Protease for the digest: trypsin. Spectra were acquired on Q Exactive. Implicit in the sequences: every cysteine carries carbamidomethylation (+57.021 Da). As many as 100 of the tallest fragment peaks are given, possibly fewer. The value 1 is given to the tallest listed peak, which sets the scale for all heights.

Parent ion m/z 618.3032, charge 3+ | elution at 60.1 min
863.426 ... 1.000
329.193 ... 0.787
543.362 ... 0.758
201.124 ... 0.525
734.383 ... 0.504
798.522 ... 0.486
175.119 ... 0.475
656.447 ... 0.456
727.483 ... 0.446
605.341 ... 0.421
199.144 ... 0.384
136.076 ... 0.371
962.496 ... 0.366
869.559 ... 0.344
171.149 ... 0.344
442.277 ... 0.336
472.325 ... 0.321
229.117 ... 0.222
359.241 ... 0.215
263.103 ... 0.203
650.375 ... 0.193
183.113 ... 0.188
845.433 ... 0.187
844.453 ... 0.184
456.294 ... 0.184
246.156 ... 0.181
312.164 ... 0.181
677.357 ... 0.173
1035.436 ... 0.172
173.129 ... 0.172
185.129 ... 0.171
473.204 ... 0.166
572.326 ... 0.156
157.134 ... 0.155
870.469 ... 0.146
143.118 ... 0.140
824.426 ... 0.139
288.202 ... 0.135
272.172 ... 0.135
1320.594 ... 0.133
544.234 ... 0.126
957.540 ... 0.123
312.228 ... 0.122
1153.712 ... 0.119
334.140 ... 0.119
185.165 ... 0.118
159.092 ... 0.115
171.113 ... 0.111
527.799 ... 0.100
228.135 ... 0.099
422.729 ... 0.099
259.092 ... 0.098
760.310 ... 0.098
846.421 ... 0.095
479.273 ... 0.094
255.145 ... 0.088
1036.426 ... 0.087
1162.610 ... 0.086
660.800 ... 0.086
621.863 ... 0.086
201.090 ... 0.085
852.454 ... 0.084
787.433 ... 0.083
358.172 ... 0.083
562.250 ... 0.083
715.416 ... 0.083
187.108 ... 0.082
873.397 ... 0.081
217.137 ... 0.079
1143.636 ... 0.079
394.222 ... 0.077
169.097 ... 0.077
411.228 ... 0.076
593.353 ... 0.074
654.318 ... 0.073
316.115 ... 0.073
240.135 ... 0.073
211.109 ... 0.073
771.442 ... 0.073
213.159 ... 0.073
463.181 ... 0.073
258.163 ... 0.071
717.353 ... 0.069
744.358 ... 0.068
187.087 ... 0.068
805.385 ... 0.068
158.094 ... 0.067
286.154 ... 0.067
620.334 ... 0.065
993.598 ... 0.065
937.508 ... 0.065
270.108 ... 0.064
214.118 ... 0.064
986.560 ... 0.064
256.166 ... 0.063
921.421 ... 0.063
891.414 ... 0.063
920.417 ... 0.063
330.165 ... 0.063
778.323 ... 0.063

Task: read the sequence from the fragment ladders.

Neutral mass 1851.888 Da (precursor m/z 618.3032, 3+).

Start at 19.018 (water plus a proton) and follow the y series from the C-terminus:
y1 175.119: +156.101 = R
y2 272.172: +97.053 = P
y3 329.193: +57.021 = G
y4 442.277: +113.084 = L/I
y5 605.341: +163.064 = Y
y6 734.383: +129.042 = E
y7 863.426: +129.043 = E
y8 962.496: +99.070 = V
y10 1162.610: +200.114 = possibly L/I + S, or T + V (order not shown)
MH+ - last y ion: 690.29 = an unassigned stretch

b series (read from the N-terminus; start 1.007, a proton):
b2 229.117: +228.110 = possibly D + L/I, or E + V, or M + P (order not shown)
b? 562.250: +333.133 = possibly F + W, or M(+15.99) + W (order not shown)
b? 778.323: +216.073 = possibly D + T, or E + S (order not shown)
b? 891.414: +113.091 = L/I

From b 562.250, y 1162.610 and the neutral mass: 129.04 = E
From b 778.323, y 1162.610 and the neutral mass: 87.03 = S

The steps fix <228.110><333.133>ESLVEEYLGPR, where a mass stands for residues that they leave open. Each L may be isoleucine.

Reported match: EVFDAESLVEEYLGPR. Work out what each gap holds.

228.110 = EV (calculated 228.111)
333.133 = FDA (calculated 333.132)
Whole peptide: calculated 1851.889 Da, measured 1851.888.

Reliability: 99%
Labelled peaks:
m/z 136.076: imm(Y)
m/z 158.094: y1-NH3
m/z 175.119: y1
m/z 201.124: a2
m/z 211.109: b2-H2O
m/z 229.117: b2
m/z 255.145: y2-NH3
m/z 272.172: y2
m/z 312.164: y3-NH3
m/z 316.115: internal DAE
m/z 329.193: y3
m/z 330.165: internal ESL
m/z 334.140: internal FDA
m/z 358.172: b3-H2O
m/z 442.277: y4
m/z 463.181: internal FDAE
m/z 473.204: b4-H2O
m/z 562.250: b5
m/z 605.341: y5
m/z 717.353: y6-NH3
m/z 734.383: y6
m/z 760.310: b7-H2O
m/z 778.323: b7
m/z 863.426: y7
m/z 873.397: b8-H2O
m/z 891.414: b8
m/z 962.496: y8
m/z 1162.610: y10
Likely interfering peptide: VVLAGTSAGGGLAAAIALLAR [z=3] - b2 199.144, y2 246.156, b3 312.228, y3 359.241, y4 472.325, y5 543.362, y6 656.447, y7 727.483, y8 798.522, y9 869.559, b11 870.469, y13 1153.712